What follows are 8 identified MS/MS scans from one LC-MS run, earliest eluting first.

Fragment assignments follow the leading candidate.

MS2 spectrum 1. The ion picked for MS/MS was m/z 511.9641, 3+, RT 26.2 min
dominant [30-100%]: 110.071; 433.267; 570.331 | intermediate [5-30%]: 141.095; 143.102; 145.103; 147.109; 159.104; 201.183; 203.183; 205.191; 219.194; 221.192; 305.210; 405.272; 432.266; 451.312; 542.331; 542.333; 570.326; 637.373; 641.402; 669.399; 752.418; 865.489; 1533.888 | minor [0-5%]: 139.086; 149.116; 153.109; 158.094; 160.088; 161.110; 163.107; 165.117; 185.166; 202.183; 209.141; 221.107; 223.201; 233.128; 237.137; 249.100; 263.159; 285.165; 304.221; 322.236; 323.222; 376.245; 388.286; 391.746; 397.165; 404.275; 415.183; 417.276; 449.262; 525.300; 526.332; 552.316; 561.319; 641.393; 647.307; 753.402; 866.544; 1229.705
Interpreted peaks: b1 at 433.267; imm. H at 110.071; b2 at 570.331; b3 at 669.399; y1 at 451.312; y5 at 865.489; y4 at 752.418; y3 at 637.373; a2 at 542.333; tag ion at 305.210; precursor at 1533.888; a1 at 405.272; a3 at 641.402; b5(2+) at 449.262; b2-H2O at 552.316; b4(2+) at 391.746; internal IDGE at 415.183
Likeliest peptide: [+304.2054]-QHVIDGEK[+304.2054], probability 99%

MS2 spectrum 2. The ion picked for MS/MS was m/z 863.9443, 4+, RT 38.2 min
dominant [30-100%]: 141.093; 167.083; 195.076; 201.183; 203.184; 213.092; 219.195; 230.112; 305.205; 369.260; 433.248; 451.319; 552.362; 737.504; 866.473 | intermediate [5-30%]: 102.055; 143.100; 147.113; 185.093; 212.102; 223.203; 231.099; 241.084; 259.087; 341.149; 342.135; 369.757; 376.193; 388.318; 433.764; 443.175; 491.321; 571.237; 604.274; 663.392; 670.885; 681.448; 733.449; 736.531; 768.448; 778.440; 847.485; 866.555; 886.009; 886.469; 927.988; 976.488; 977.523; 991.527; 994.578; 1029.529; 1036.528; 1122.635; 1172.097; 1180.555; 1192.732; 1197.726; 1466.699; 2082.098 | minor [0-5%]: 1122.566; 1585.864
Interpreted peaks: y1 at 451.319; b1(2+) at 369.260; y2 at 552.362; b1 at 737.504; y5(2+) at 433.248; y4 at 768.448; imm. E at 102.055; b6(2+) at 670.885; internal PFMLD at 604.274; y5-H2O at 847.485; b11-NH3(2+) at 927.988; b3(2+) at 491.321; b12-H2O(2+) at 991.527; y3-H2O at 663.392
Likeliest peptide: [+304.2054]-K[+304.2054]PFMLDEEGDTQTEETQPSETK[+304.2054], probability 90%

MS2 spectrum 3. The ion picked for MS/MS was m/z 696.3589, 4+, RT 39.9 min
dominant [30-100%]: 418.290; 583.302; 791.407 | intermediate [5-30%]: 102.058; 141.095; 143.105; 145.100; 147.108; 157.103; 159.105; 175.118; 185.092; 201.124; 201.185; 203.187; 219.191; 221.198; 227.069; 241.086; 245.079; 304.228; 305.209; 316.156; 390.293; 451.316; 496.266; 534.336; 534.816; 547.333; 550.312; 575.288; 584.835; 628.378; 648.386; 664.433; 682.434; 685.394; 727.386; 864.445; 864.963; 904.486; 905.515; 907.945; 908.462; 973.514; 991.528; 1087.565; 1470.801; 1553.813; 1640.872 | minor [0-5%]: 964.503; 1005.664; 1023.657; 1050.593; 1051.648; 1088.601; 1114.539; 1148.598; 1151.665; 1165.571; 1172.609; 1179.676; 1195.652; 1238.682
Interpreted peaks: b4 at 791.407; b1 at 418.290; b2 at 547.333; y6 at 682.434; tag ion at 305.209; y1 at 175.118; b5 at 904.486; y13(2+) at 685.394; y14 at 1470.801; a1 at 390.293; y11(2+) at 584.835; a3 at 648.386; b6-H2O at 973.514; y16-CH4SO at 1640.872; b6 at 991.528; y14-NH3(2+) at 727.386; y10-NH3 at 1050.593; y11-NH3 at 1151.665; b8 at 1165.571; y12-NH3 at 1238.682
Likeliest peptide: [+304.2054]-LEEDISSSM[+15.9949]TNSTAASRPPVTLR, probability 99%

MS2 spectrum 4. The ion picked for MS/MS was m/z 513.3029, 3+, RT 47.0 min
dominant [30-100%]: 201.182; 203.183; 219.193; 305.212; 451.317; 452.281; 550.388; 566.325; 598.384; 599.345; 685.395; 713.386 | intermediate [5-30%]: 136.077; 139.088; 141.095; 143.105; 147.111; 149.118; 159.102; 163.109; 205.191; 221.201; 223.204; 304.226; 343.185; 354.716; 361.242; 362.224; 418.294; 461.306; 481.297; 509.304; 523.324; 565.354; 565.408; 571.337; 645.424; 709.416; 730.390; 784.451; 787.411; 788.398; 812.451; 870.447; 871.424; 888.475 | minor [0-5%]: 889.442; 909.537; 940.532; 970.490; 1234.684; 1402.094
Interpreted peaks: y1 at 451.317; b3 at 566.325; b4 at 713.386; a4 at 685.395; y2 at 598.384; tag ion at 305.212; b2 at 509.304; y3-NH3 at 709.416; b5 at 812.451; b6 at 940.532
Likeliest peptide: [+304.2054]-GFGFVQFK[+304.2054], probability 98%

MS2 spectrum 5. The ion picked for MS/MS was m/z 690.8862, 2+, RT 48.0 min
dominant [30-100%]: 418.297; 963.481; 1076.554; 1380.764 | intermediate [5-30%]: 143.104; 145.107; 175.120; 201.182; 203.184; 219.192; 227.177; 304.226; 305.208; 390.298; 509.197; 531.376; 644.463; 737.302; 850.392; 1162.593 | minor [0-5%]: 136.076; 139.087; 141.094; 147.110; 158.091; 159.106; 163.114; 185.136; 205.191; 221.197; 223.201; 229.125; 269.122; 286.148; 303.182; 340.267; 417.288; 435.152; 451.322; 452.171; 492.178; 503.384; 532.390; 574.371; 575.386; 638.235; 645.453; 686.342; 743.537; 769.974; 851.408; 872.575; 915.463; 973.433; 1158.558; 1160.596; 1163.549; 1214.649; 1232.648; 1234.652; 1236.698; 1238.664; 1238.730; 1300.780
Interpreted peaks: precursor at 1380.764; b1 at 418.297; y8 at 963.481; y4 at 509.197; b2 at 531.376; y7 at 850.392; b3 at 644.463; y1 at 175.120; y6 at 737.302; a1 at 390.298; y2-NH3 at 286.148; y5 at 638.235; y4-NH3 at 492.178; b5 at 872.575; b4 at 743.537; y1-NH3 at 158.091; a2 at 503.384; y2 at 303.182; y3-NH3 at 435.152; y3 at 452.171
Likeliest peptide: [+304.2054]-LIIVEGC[+45.9877]QR, probability 99%

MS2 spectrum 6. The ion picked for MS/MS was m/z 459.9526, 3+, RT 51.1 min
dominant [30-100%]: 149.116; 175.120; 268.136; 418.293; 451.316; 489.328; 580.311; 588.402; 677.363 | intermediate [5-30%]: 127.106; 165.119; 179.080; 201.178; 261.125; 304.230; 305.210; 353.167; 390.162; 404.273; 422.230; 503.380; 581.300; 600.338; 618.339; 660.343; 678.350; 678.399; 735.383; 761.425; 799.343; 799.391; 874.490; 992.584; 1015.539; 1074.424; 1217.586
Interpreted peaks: b1 at 418.293; b2 at 489.328; y1 at 175.120; y5 at 677.363; b3 at 588.402; y4 at 580.311; internal PY at 261.125; tag ion at 305.210; y5-NH3 at 660.343
Likeliest peptide: [+304.2054]-LAVLPYELR, probability 99%

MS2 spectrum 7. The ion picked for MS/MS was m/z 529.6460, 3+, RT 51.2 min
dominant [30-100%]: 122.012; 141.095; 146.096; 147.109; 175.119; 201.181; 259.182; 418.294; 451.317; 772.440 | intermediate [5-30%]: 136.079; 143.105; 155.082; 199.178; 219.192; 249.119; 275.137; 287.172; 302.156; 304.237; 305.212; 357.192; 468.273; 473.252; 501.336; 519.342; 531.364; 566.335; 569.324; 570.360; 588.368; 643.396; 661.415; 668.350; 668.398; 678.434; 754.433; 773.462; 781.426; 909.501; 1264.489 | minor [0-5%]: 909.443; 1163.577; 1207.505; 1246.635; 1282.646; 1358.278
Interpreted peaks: y1 at 451.317; b1 at 418.294; b3 at 668.350; tag ion at 305.212; b2-H2O at 501.336; y3 at 678.434; b2 at 519.342; y3-NH3 at 661.415; b4 at 781.426; b5 at 909.501
Likeliest peptide: [+304.2054]-LTC[+45.9877]LQNLK[+304.2054], probability 98%

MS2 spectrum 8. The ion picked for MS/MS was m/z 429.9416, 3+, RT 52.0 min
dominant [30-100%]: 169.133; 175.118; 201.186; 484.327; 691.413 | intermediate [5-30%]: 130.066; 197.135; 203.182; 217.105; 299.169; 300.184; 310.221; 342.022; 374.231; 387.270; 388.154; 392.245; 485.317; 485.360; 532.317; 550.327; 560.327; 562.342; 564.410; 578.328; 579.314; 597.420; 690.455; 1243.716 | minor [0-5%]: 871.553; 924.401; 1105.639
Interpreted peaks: y4 at 484.327; y1 at 175.118; b3 at 691.413; y3 at 387.270; b1 at 392.245; a2 at 550.327; b2 at 578.328; y5 at 597.420
Likeliest peptide: [+304.2054]-SWLLPVIR, probability 99%

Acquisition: The analysed material came from Homo sapiens. Sample details: strain: Calu-3; material: cells. Proteins were cut into peptides with trypsin. MS/MS acquired on TripleTOF 5600.